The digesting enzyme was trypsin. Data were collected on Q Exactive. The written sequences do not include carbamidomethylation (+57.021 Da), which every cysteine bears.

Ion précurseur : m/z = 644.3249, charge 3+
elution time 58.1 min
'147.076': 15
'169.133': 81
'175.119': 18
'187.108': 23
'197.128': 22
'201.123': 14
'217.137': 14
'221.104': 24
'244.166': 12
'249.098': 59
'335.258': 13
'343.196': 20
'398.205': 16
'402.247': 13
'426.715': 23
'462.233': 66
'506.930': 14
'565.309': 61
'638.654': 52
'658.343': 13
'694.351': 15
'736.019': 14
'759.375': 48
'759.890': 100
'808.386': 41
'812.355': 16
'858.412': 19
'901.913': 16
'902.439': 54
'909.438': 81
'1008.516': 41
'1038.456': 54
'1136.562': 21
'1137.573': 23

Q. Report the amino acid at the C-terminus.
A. Arginine, written R.

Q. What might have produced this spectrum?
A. KDDVLSHGAVTNEYLNR
Estimated probability: 99%

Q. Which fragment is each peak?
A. 175.12 [y1], 201.12 [int(LS)], 221.10 [b4-NH3 2+], 398.21 [b7 2+], 402.25 [y3], 426.72 [b8 2+], 462.23 [b9 2+], 565.31 [y4], 638.65 [prec-NH3 3+], 658.34 [b6], 694.35 [y5], 808.39 [y6], 909.44 [y7], 1008.52 [y8], 1136.56 [y10], 1137.57 [y10 isotope]